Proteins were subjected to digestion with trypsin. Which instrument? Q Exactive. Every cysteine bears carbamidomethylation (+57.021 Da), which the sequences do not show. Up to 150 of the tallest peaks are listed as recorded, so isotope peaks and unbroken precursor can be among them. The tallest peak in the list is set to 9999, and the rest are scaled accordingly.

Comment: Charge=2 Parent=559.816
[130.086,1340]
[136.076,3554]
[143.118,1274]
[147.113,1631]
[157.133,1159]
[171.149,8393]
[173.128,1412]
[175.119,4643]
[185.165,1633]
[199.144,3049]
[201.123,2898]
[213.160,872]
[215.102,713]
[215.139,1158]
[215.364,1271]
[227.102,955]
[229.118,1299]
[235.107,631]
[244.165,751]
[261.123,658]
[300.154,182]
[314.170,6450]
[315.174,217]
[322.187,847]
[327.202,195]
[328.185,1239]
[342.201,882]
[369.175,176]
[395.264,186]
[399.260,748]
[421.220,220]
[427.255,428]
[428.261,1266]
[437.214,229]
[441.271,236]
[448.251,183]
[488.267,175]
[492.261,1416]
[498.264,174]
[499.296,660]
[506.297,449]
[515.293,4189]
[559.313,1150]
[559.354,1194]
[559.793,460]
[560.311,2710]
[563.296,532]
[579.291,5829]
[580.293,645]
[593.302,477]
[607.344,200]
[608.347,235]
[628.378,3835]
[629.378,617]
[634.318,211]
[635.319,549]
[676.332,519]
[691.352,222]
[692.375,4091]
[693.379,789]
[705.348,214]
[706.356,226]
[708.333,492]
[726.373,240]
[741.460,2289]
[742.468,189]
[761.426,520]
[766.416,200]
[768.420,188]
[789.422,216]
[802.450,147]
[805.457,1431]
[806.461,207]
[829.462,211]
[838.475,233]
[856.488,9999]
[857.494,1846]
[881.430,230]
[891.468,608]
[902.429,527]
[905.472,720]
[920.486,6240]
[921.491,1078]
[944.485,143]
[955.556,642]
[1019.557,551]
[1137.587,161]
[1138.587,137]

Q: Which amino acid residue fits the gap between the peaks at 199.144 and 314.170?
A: It works out to 115.026, which fits aspartate (D) (residue mass 115.027).

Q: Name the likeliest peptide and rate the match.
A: VVDLLSAM(ox)VR
Reliability: 0.99

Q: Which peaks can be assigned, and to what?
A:
171.149 a2
173.128 int LS-CO
175.119 y1
199.144 b2
201.123 int LS
215.102 int VD
229.118 int DL
314.170 b3
315.174 b3 iso1
328.185 int VDL
342.201 int DLL
399.260 a4
421.220 y3
427.255 b4
428.261 y4-CH4SO
441.271 int VDLL
492.261 y4
515.293 y5-CH4SO
579.291 y5
580.293 y5 iso1
628.378 y6-CH4SO
629.378 y6-CH4SO iso1
692.375 y6
693.379 y6 iso1
741.460 y7-CH4SO
742.468 y7-CH4SO iso1
805.457 y7
806.461 y7 iso1
856.488 y8-CH4SO
857.494 y8-CH4SO iso1
920.486 y8
921.491 y8 iso1
955.556 y9-CH4SO
1019.557 y9

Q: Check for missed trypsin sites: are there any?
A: It has none.